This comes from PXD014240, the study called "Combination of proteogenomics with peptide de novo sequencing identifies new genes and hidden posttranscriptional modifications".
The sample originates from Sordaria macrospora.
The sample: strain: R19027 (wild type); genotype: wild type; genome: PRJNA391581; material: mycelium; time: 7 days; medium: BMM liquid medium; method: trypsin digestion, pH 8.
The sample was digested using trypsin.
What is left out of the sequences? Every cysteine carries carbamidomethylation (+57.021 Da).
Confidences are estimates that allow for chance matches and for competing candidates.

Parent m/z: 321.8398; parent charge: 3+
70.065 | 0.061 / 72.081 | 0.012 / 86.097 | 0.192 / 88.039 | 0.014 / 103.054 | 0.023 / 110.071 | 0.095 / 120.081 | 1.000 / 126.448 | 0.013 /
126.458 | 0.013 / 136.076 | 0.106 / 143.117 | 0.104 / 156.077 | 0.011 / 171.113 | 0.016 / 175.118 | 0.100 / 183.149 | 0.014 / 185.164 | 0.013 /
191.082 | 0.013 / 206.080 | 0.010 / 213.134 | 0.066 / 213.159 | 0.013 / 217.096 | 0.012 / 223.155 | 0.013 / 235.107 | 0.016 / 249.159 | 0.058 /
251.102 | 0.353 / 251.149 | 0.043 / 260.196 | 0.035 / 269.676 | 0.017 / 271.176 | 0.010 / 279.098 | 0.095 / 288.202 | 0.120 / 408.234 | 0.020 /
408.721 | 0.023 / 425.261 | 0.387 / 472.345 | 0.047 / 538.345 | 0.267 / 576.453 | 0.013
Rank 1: FDYIHIR
How sure: near certain
Other contenders: none
Modifications: none
Molecular formula: C46H66N12O11
Matched intensity: 86%
Backbone bonds with an ion: 5 of 6
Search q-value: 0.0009
Measured neutral mass: 962.498 Da
Peptide ends: one end was not made by the enzyme
Assignments:
- immonium F, 120.081
- y3, 425.261
- internal DY-CO, 251.102
- y4, 538.345
- immonium L/I, 86.097
- y2, 288.202
- immonium Y, 136.076
- y1, 175.118
- immonium H, 110.071
- internal DY, 279.098
- y3 2+, 213.134
- internal IH, 251.149
- y6 2+, 408.721
- y3-NH3, 408.234
- y4 2+, 269.676
- a2, 235.107
- immonium D, 88.039
- internal IH-CO, 223.155
- y2-NH3, 271.176